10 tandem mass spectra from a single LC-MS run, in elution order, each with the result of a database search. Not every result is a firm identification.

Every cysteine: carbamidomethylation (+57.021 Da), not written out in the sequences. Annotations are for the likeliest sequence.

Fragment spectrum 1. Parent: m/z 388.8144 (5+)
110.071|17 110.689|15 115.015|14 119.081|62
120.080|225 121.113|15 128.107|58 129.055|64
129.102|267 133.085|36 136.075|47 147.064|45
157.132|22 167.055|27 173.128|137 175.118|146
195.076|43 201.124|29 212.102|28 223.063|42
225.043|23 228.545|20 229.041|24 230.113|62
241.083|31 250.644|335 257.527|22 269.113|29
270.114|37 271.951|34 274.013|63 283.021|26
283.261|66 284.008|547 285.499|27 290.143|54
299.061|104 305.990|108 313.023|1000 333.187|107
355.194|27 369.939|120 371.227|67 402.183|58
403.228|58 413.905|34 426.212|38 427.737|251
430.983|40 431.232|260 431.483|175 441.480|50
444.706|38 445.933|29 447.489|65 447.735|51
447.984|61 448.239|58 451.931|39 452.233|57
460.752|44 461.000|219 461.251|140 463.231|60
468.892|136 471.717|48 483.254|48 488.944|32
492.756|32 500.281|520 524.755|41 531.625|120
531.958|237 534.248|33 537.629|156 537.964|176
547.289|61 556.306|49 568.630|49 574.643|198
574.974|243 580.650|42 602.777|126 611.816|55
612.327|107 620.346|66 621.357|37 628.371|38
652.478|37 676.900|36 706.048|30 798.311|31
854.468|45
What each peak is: a2 (173.128); y1 (175.118); b2 (201.124); y4²⁺ (250.644); y7³⁺ (285.499); y2 (290.143); int KEP (355.194); int EIK (371.227); y3 (403.228); y10³⁺ (413.905); y7²⁺ (427.737); y4-NH3 (483.254); y4 (500.281); y13³⁺ (537.629); y13³⁺ M+1 (537.964); y9²⁺ (556.306); y10²⁺ (620.346); y5 (628.371); y11²⁺ (676.900); y7 (854.468)
Top hit: VTQEEIKKEPEKPIDR as its M+1 isotope
Certainty: probable, 90%

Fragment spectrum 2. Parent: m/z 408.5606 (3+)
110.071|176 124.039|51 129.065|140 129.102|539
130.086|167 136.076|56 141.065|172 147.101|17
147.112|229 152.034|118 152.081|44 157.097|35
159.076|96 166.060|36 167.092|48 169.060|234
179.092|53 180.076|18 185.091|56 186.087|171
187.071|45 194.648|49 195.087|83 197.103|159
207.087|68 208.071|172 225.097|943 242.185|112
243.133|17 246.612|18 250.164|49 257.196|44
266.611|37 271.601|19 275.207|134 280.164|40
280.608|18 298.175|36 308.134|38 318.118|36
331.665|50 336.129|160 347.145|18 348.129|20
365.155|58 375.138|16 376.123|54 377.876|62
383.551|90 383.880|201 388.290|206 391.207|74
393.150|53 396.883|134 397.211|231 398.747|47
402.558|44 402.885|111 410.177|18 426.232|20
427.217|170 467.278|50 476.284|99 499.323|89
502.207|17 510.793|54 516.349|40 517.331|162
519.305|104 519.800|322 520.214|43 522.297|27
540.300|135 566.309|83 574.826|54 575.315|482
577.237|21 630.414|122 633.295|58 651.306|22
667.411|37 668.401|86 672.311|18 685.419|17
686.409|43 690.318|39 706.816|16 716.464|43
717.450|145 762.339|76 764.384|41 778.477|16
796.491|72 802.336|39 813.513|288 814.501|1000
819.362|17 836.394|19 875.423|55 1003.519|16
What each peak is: H immonium (110.071); y1-H2O (129.102); y1-NH3 (130.086); y1 (147.112); int PS-CO (157.097); b2-NH3 (169.060); int PS (185.091); b2 (186.087); y3²⁺ (194.648); int SH-CO (197.103); int SH-H2O (207.087); int SH (225.097); int LK (242.185); int LQ[Deamidated] (243.133); y2-H2O (257.196); y2 (275.207); int PSL-H2O (280.164); int PSL (298.175); y3 (388.290); b4-NH3 (393.150); y7-H2O²⁺ (398.747); parent-H2O³⁺ (402.558); parent-NH3³⁺ (402.885); b4 (410.177); int PSLQ[Deamidated] (427.217); y8-H2O²⁺ (467.278); y8²⁺ (476.284); y4-H2O (499.323); y9-H2O²⁺ (510.793); y4 (517.331); y9²⁺ (519.800); int PSLQ[Deamidated]L (540.300); y10-H2O²⁺ (574.826); y10-NH3²⁺ (575.315); b6-NH3 (577.237); y5 (630.414); b7-NH3 (690.318); y6 (717.450); y7-H2O (796.491); y7 (814.501); b8-NH3 (819.362); b8 (836.394)
Top hit: GQSHPSLQ[Deamidated]LKK
Certainty: secure, 99%

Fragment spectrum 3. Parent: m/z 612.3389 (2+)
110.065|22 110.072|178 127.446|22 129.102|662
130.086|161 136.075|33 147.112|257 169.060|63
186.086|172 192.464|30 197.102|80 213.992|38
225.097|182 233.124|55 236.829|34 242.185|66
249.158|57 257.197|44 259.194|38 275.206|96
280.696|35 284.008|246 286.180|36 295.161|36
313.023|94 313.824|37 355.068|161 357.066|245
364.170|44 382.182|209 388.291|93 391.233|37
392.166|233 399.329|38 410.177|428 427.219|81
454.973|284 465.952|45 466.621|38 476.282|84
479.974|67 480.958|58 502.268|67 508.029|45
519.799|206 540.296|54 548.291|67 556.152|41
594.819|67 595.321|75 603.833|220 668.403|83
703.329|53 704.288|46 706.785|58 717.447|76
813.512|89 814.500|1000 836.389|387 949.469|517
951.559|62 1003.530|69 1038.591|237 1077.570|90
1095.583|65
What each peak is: H immonium (110.072); y1-H2O (129.102); y1-NH3 (130.086); y1 (147.112); b2-NH3 (169.060); b2 (186.086); int SH-CO (197.102); int SH (225.097); int LK (242.185); y2-H2O (257.197); y2 (275.206); a4 (382.182); y3 (388.291); b4-H2O (392.166); b4 (410.177); int PSLQ[Deamidated] (427.219); y8²⁺ (476.282); y9²⁺ (519.799); y6 (717.447); y7 (814.500); b8 (836.389); b9 (949.469); y8 (951.559); y9 (1038.591); b10 (1077.570)
Top hit: GQSHPSLQ[Deamidated]LKK
Certainty: secure, 99%

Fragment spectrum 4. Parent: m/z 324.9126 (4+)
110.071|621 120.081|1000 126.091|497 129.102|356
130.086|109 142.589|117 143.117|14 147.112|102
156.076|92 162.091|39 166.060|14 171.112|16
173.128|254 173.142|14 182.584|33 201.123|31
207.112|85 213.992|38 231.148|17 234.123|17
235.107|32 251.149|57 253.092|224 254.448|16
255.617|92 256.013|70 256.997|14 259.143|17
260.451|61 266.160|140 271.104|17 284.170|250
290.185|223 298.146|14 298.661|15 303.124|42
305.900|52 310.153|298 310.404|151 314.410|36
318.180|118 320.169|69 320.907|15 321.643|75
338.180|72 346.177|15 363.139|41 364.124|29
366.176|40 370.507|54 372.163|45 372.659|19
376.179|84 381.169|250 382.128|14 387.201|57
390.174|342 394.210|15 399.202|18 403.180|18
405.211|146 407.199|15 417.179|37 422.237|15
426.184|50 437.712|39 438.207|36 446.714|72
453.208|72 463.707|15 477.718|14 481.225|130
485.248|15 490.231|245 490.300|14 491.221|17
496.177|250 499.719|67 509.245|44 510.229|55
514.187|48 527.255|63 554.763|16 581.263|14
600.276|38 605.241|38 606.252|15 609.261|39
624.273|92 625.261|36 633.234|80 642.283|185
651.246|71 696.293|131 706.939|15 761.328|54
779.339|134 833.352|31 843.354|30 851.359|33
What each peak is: H immonium (110.071); F immonium (120.081); y1-H2O (129.102); y1-NH3 (130.086); y2²⁺ (142.589); a1 (143.117); y1 (147.112); b1 (171.112); int SI-CO (173.128); int SI (201.123); int FS-CO (207.112); int FS (235.107); int IH (251.149); int HD (253.092); y4-NH3²⁺ (255.617); y6³⁺ (260.451); y2-H2O (266.160); y2 (284.170); a2 (290.185); y7³⁺ (298.146); b2 (318.180); int SIH-H2O (320.169); y5²⁺ (321.643); int SIH (338.180); int IHD (366.176); y9³⁺ (376.179); y6-H2O²⁺ (381.169); b3-H2O (387.201); y6²⁺ (390.174); y3 (399.202); b3 (405.211); y7-H2O²⁺ (437.712); y7-NH3²⁺ (438.207); y7²⁺ (446.714); int SIHD (453.208); y8-H2O²⁺ (481.225); int FSIH (485.248); y8²⁺ (490.231); int HDQD (496.177); y4-H2O (509.245); y4-NH3 (510.229); y4 (527.255); y9-H2O²⁺ (554.763); y5-H2O (624.273); y5-NH3 (625.261); y5 (642.283); y6-H2O (761.328); y6 (779.339)
Top hit: [Acetyl]-KFSIHDQDHK
Certainty: secure, 99%

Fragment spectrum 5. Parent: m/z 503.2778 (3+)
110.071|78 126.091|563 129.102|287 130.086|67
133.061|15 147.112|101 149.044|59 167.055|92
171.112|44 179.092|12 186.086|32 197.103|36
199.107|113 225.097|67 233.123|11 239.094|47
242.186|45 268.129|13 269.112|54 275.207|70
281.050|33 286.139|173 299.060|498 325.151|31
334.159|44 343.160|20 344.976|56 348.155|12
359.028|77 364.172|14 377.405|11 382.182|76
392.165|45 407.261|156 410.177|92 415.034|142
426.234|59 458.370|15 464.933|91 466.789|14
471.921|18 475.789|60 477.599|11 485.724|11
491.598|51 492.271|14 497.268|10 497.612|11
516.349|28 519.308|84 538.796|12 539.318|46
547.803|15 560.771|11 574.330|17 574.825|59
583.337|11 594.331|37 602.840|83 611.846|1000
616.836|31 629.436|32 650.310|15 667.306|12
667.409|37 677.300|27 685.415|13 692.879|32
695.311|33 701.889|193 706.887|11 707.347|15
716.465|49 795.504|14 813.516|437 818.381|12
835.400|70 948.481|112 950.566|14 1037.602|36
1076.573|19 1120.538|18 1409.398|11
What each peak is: H immonium (110.071); y1-H2O (129.102); y1-NH3 (130.086); y1 (147.112); int GQ (186.086); int SH-CO (197.103); int SH (225.097); int LK (242.186); b2-H2O (268.129); b2-NH3 (269.112); y2 (275.207); b2 (286.139); b3-H2O (325.151); b3 (343.160); b6²⁺ (348.155); y7²⁺ (407.261); int GQSH (410.177); int PSLQ (426.234); y8-H2O²⁺ (466.789); y8²⁺ (475.789); parent-H2O³⁺ (497.268); y4 (516.349); y9²⁺ (519.308); int PSLQL (539.318); b10²⁺ (560.771); y10-H2O²⁺ (574.330); y10-NH3²⁺ (574.825); y10²⁺ (583.337); y11-H2O²⁺ (602.840); y11²⁺ (611.846); y5 (629.436); int PSLQLK (667.409); b6-H2O (677.300); b6 (695.311); y6 (716.465); y7-H2O (795.504); y7 (813.516); y8 (950.566); y9 (1037.602); b10 (1120.538)
Top hit: [Acetyl]-DKGQSHPSLQLKK
Certainty: secure, 99%

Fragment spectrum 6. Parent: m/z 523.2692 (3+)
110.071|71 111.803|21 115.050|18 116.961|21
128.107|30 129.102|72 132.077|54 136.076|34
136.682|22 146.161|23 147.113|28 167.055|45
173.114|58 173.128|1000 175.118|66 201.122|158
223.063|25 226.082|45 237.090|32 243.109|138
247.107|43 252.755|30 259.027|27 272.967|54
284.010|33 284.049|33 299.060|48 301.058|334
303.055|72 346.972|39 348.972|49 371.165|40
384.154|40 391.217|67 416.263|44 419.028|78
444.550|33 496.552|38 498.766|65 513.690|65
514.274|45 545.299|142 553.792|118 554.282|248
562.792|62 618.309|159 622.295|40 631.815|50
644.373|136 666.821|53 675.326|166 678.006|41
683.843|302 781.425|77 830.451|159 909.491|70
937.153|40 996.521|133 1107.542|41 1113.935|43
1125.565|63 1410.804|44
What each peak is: H immonium (110.071); a2 (173.128); y1 (175.118); b2 (201.122); int NQ (243.109); int NQQ (371.165); y6²⁺ (391.217); y3 (416.263); y9²⁺ (498.766); y4 (545.299); y10-H2O²⁺ (553.792); y10-NH3²⁺ (554.282); y10²⁺ (562.792); y11-NH3²⁺ (618.309); y5 (644.373); y12-NH3²⁺ (675.326); y12²⁺ (683.843); y6 (781.425); y8 (909.491); y9 (996.521); y10-NH3 (1107.542)
Top hit: SINQQSGAHVELQR as its M+1 isotope
Certainty: probable, 90%

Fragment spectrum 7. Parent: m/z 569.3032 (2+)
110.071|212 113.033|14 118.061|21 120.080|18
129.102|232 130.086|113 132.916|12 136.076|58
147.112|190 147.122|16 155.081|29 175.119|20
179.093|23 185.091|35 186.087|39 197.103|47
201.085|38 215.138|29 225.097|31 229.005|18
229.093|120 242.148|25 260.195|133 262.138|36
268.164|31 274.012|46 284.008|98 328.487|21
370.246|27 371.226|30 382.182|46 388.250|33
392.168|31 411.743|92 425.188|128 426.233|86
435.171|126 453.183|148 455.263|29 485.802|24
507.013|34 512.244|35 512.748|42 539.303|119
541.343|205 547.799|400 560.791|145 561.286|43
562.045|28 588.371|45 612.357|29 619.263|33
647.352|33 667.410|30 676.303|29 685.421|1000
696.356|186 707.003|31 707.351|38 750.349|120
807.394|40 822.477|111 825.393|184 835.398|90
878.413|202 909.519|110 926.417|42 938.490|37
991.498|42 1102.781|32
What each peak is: H immonium (110.071); y1-H2O (129.102); y1-NH3 (130.086); y1 (147.112); int PS (185.091); int SH-CO (197.103); int SH (225.097); b2 (229.093); int LQ (242.148); y2 (260.195); y3-H2O (370.246); y3-NH3 (371.226); y3 (388.250); y7²⁺ (411.743); a4 (425.188); int PSLQ (426.233); b4-H2O (435.171); b4 (453.183); y8²⁺ (455.263); parent-NH3²⁺ (560.791); y5 (588.371); b6-H2O (619.263); y6-H2O (667.410); y6 (685.421); b7 (750.349); y7 (822.477); b8 (878.413); y8 (909.519); b9 (991.498)
Top hit: [Carbamyl]-GQSHPSLQLK
Certainty: secure, 99%

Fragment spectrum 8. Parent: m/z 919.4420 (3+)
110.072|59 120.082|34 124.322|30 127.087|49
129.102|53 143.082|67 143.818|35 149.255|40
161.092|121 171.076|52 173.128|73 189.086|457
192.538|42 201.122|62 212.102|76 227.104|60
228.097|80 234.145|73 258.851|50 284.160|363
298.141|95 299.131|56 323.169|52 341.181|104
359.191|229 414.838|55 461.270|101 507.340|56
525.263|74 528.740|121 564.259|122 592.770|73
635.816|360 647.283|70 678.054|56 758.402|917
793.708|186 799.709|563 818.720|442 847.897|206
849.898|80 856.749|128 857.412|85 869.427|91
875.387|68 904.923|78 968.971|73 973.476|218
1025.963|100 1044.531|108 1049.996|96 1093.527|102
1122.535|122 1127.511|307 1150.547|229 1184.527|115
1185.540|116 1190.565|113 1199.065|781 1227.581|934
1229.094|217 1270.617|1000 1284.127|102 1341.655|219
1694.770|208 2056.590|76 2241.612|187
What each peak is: H immonium (110.072); y1-H2O (129.102); a2 (161.092); b2-H2O (171.076); int SL-CO (173.128); b2 (189.086); int SL (201.122); int GPG (212.102); int PE (227.104); y2 (234.145); b3-H2O (284.160); int APE (298.141); int PGGS (299.131); b4-H2O (341.181); b4 (359.191); y4 (461.270); int PAENI (525.263); y12²⁺ (635.816); y7 (758.402); y24³⁺ (818.720); y16²⁺ (847.897); y8-NH3 (869.427); y9 (973.476); y10 (1044.531); y19²⁺ (1049.996); y20²⁺ (1093.527); y22²⁺ (1150.547); y23-NH3²⁺ (1190.565); y23²⁺ (1199.065); y24²⁺ (1227.581); y12 (1270.617); y25²⁺ (1284.127); y13 (1341.655); y16 (1694.770)
Top hit: TSLGPGGSYQISEHAPEASQPAENISK as its M+1 isotope
Certainty: probable, 90%

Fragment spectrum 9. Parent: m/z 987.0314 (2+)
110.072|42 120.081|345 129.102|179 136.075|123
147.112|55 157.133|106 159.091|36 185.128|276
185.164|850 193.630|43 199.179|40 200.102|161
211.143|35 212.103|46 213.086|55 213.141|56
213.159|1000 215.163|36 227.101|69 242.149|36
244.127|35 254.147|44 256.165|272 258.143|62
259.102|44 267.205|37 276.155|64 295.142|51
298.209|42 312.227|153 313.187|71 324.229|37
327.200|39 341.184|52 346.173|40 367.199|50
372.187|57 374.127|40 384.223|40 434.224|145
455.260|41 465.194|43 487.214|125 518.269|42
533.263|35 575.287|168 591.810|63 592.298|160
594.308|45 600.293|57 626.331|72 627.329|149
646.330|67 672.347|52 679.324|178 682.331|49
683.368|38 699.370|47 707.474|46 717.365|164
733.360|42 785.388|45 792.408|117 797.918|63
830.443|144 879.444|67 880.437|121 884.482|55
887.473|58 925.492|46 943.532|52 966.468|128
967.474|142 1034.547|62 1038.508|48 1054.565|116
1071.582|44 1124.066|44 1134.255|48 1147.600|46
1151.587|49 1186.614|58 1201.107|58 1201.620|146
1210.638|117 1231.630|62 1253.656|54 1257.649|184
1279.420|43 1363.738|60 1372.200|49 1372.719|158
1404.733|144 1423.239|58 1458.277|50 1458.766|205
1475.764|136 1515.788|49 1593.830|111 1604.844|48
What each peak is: H immonium (110.072); F immonium (120.081); y1-H2O (129.102); Y immonium (136.075); y1 (147.112); a2 (157.133); b2 (185.128); int AAG (200.102); b3 (256.165); int LIA (298.209); int ALQ (313.187); int AALQ (384.223); y4 (518.269); y5 (575.287); y6 (646.330); y7 (717.365); y8 (830.443); y9 (943.532); y10-NH3 (1054.565); y10 (1071.582); y11 (1186.614); y12 (1257.649); y13 (1404.733); y14 (1475.764)
Top hit: IAALQAFADQLIAAGHYAK as its M+1 isotope
Certainty: favoured, 80%
Also possible: IAALQ[Deamidated]AFADQLIAAGHYAK (outside chance, 10%)

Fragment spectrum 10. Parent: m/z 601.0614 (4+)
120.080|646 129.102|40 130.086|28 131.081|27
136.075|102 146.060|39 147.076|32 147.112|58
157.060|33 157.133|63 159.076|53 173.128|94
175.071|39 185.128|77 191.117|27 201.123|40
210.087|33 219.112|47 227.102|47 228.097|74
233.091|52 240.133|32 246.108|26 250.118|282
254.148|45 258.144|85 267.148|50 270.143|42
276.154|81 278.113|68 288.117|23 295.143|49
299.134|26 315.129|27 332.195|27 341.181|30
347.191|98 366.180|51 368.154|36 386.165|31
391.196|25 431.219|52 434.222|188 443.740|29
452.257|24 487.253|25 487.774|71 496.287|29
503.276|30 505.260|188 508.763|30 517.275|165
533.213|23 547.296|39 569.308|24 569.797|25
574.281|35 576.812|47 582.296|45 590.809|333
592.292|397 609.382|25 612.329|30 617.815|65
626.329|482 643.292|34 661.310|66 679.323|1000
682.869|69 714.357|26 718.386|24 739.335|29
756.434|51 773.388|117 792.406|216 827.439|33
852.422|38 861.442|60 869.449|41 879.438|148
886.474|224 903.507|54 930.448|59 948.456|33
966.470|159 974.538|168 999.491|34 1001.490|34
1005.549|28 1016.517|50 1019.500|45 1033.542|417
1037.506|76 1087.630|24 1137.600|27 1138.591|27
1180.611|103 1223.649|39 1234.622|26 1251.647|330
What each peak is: F immonium (120.080); y1-H2O (129.102); y1-NH3 (130.086); int AS-CO (131.081); Y immonium (136.075); int SS-CO (147.076); y1 (147.112); int SS-H2O (157.060); int AL-CO (157.133); int AS (159.076); int SL-CO (173.128); int SS (175.071); int AL (185.128); int FA-CO (191.117); int SL (201.123); int FA (219.112); int PE (227.102); int ASS-H2O (228.097); int ASS (246.108); a2 (250.118); y2-H2O (258.144); int FF-CO (267.148); y2 (276.154); b2 (278.113); int SAE (288.117); int FF (295.143); int FAL (332.195); y3 (347.191); int FFA (366.180); b3 (391.196); y9-H2O²⁺ (431.219); y4 (434.222); b7²⁺ (443.740); y5-H2O (487.253); int IRPE (496.287); y5 (505.260); b8-NH3²⁺ (508.763); b8²⁺ (517.275); b4 (547.296); y6-H2O (574.281); b9-NH3²⁺ (582.296); b9²⁺ (590.809); y6 (592.292); b10-NH3²⁺ (617.815); b10²⁺ (626.329); y7-H2O (661.310); y7 (679.323); b11²⁺ (682.869); b12²⁺ (718.386); b6 (773.388); y8 (792.406); b7-NH3 (869.449); y9 (879.438); b7 (886.474); y10-H2O (948.456); y10 (966.470); a8 (1005.549); b8-NH3 (1016.517); y11-H2O (1019.500); b8 (1033.542); y11 (1037.506); b9 (1180.611); a10 (1223.649); b10-NH3 (1234.622); b10 (1251.647)
Top hit: NYIRPEIFFALASSLSSASAEK
Certainty: secure, 99%

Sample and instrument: Taxonomy: Homo sapiens. Protein cleavage by trypsin. Which fragmentation method? HCD.